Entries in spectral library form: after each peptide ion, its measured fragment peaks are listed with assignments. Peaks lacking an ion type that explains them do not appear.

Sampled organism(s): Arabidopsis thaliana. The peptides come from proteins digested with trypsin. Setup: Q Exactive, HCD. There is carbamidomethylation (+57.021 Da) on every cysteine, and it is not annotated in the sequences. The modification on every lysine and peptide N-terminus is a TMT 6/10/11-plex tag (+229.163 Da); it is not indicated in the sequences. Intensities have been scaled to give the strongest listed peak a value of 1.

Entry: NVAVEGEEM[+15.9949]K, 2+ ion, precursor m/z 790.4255
pk 758.4282 1.000 (parent-64^2+)
pk 230.1710 0.290 (whole tag)
pk 514.3211 0.211 (b3)
pk 344.2147 0.189 (b1)
pk 443.2824 0.149 (b2)
pk 742.4284 0.113 (b5)
pk 613.3885 0.111 (b4)
pk 415.2861 0.110 (a2)
pk 1073.5767 0.105 (y8-64)
pk 774.4272 0.100 (y5-64)
pk 903.4781 0.088 (y6-64)
pk 376.2769 0.082 (y1)
pk 928.4977 0.067 (b7)
pk 1002.5424 0.060 (y7-64)
pk 459.3179 0.055 (y2-64)
pk 316.2196 0.051 (a1)
pk 1057.5487 0.046 (b8)
pk 588.3649 0.040 (y3-64)
pk 967.4740 0.034 (y6)
pk 1029.5552 0.034 (a8)
pk 1137.5791 0.029 (y8)
pk 775.4178 0.029 (y5-64 13C)
pk 900.5103 0.027 (a7)
pk 1140.5771 0.025 (b9-64)
pk 486.3275 0.023 (a3)
pk 585.3985 0.023 (a4)
pk 523.3135 0.020 (y2)
P(correct): 0.90

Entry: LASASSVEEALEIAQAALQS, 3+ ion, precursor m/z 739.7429
pk 746.4359 1.000 (b6)
pk 728.4241 0.654 (b6-18)
pk 845.5063 0.586 (b7)
pk 216.1004 0.499 (y2-18)
pk 217.0837 0.448 (y2-17)
pk 974.5454 0.406 (b8)
pk 259.0964 0.398 (internal EE)
pk 1174.6322 0.366 (b10)
pk 200.1054 0.350 (internal AQ)
pk 659.4014 0.345 (b5)
pk 271.1435 0.330 (internal AQA)
pk 572.3707 0.291 (b4)
pk 827.4976 0.284 (b7-18)
pk 1103.6006 0.281 (b9)
pk 243.1386 0.234 (internal LE)
pk 234.1126 0.216 (y2)
pk 157.1362 0.201 (internal AL-28)
pk 185.1317 0.191 (internal AL)
pk 314.1772 0.175 (internal EAL)
pk 242.1541 0.156 (internal LQ)
pk 356.2184 0.151 (internal LEI)
pk 229.1223 0.145 (internal VE)
pk 501.3266 0.140 (b3)
pk 313.1918 0.123 (internal IAQ)
pk 1417.7825 0.119 (b12 13C)
pk 330.1330 0.119 (internal EEA)
pk 641.3837 0.114 (b5-18)
pk 230.1740 0.110 (whole tag)
pk 1416.7848 0.103 (b12)
pk 384.2304 0.102 (internal IAQA)
pk 241.0884 0.101 (internal EE-18)
pk 347.1971 0.094 (y3)
pk 342.1839 0.085 (internal AQAA)
pk 427.2646 0.080 (internal ALEI)
pk 445.2050 0.078 (internal SVEE)
P(correct): 0.99

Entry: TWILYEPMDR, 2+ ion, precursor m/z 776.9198
pk 230.1716 1.000 (whole tag)
pk 175.1200 0.724 (y1)
pk 518.2394 0.539 (y4)
pk 743.4705 0.425 (b4)
pk 630.3851 0.374 (b3)
pk 517.3007 0.313 (b2)
pk 331.2197 0.283 (b1)
pk 501.2162 0.217 (y4-17)
pk 136.0766 0.207 (imm Y)
pk 1035.5786 0.205 (b6)
pk 1222.6013 0.185 (y9)
pk 923.4343 0.179 (y7)
pk 906.5397 0.174 (b5)
pk 303.2249 0.148 (a1)
pk 810.3489 0.121 (y6)
pk 602.3920 0.106 (a3)
pk 489.3039 0.098 (a2)
pk 631.3992 0.082 (b3 13C)
pk 273.1214 0.080 (y2-17)
pk 344.1288 0.078 (internal PMD)
pk 158.0934 0.073 (y1-17)
pk 159.0926 0.057 (imm W)
pk 112.0876 0.055 (imm R-17)
pk 201.1073 0.052 (internal PM-28)
pk 878.5446 0.046 (a5)
pk 229.1003 0.045 (internal PM)
pk 647.2809 0.044 (y5)
pk 499.2908 0.039 (b2-18)
pk 404.1608 0.039 (y3-17)
pk 1007.5884 0.037 (a6)
P(correct): 0.99

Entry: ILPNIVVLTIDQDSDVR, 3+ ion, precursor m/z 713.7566
pk 667.4396 1.000 (b4)
pk 274.1924 0.607 (y2)
pk 780.5370 0.536 (b5)
pk 230.1732 0.358 (whole tag)
pk 456.3436 0.284 (b2)
pk 719.3438 0.264 (y6)
pk 781.5298 0.256 (b5 13C)
pk 834.3832 0.188 (y7)
pk 947.4631 0.171 (y8)
pk 175.1220 0.160 (y1)
P(correct): 0.99

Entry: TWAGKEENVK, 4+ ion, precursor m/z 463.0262
pk 376.2768 1.000 (y1)
pk 230.1707 0.716 (whole tag)
pk 501.8119 0.414 (b5^2+)
pk 566.3333 0.239 (b6^2+)
pk 517.2980 0.236 (b2)
pk 475.3445 0.184 (y2)
pk 331.2170 0.167 (b1)
pk 687.8748 0.144 (b8^2+)
pk 631.3591 0.139 (b7^2+ 13C)
pk 589.3939 0.137 (y3)
pk 630.8535 0.135 (b7^2+)
pk 415.2904 0.127 (internal GK)
pk 544.3334 0.095 (internal GKE)
pk 487.3132 0.081 (internal KE)
pk 622.8723 0.080 (y7-17^2+)
pk 588.3381 0.079 (b3)
pk 572.3618 0.070 (y3-17)
pk 679.3706 0.056 (b8-17^2+)
pk 701.4065 0.055 (y4-17)
pk 645.3615 0.049 (b4)
pk 159.0928 0.049 (imm W)
pk 486.3306 0.046 (internal AGK)
pk 489.3015 0.040 (a2)
pk 590.3892 0.039 (y3 13C)
pk 678.8754 0.037 (b8-18^2+)
pk 303.2252 0.035 (a1)
P(correct): 0.90

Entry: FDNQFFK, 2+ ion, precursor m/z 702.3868
pk 230.1688 1.000 (whole tag)
pk 376.2748 0.317 (y1)
pk 492.2628 0.254 (b2)
pk 734.3632 0.179 (b4)
pk 377.2336 0.163 (b1)
pk 670.4090 0.144 (y3)
pk 523.3428 0.142 (y2)
pk 912.5117 0.128 (y5)
pk 349.2422 0.125 (a1)
pk 881.4300 0.121 (b5)
pk 606.3049 0.098 (b3)
pk 1028.5129 0.095 (b6)
pk 1027.5339 0.091 (y6)
pk 120.0802 0.089 (imm F)
pk 706.3682 0.088 (a4)
pk 693.8750 0.081 (parent-17^2+)
pk 853.4380 0.080 (a5)
pk 882.4196 0.052 (b5 13C)
pk 798.4717 0.051 (y4)
pk 1000.5079 0.036 (a6)
pk 781.4417 0.033 (y4-17)
pk 693.3784 0.031 (parent-18^2+)
P(correct): 0.99